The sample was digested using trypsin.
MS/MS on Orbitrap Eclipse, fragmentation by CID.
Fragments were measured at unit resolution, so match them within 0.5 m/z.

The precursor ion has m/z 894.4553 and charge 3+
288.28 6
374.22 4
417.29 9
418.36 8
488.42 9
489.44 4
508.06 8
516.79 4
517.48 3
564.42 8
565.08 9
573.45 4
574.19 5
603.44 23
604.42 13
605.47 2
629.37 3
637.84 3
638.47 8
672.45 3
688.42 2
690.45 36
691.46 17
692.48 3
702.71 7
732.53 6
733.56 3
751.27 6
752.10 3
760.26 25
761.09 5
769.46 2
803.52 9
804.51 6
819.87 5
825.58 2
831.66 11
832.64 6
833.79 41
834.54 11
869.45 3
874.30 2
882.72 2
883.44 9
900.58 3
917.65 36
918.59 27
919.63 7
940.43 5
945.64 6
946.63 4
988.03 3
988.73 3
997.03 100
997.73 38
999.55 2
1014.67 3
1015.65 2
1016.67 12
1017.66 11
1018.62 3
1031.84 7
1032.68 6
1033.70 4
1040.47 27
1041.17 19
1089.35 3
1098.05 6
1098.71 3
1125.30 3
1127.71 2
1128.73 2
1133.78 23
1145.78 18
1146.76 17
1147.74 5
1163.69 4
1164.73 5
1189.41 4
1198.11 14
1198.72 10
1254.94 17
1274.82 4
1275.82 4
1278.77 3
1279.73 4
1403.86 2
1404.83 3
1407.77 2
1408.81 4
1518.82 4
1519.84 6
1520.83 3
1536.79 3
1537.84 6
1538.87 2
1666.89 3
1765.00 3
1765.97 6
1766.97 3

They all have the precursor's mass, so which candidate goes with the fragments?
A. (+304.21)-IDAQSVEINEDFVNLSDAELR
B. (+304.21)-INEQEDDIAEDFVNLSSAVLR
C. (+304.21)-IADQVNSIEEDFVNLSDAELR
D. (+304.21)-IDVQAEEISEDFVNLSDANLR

C: (+304.21)-IADQVNSIEEDFVNLSDAELR. Count the b and y ions that match: 22 for A, 6 for B, 25 for C and 5 for D.

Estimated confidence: 99%
Assigned peaks: b12++ at 833.79, y8 at 917.65, y6 at 690.45, y8 isotope at 918.59, b16++ at 1040.47, b11++ or y13-H2O++ at 760.26, y5 at 603.44, b8 at 1145.78, y6 isotope at 691.46, y9 at 1016.67, b5 at 831.66, y3 at 417.29, b13++ at 883.44, y4 at 488.42, y7 at 803.52, y2 at 288.28, b6 at 945.64, y13-NH3 at 1519.84, b5 isotope at 832.64, y7 isotope at 804.51, b4 at 732.53, b6 isotope at 946.63, b9 at 1274.82, y10 at 1163.69, y8-NH3 at 900.58, y11 at 1278.77, y13-NH3 isotope at 1520.83, y13 at 1536.79, b4 isotope at 733.56, b7-H2O at 1014.67, b13 at 1765.00, y6-H2O at 672.45, y14++ at 825.58, b8-NH3 at 1128.73, b8-H2O at 1127.71, y12 at 1407.77, b10 at 1403.86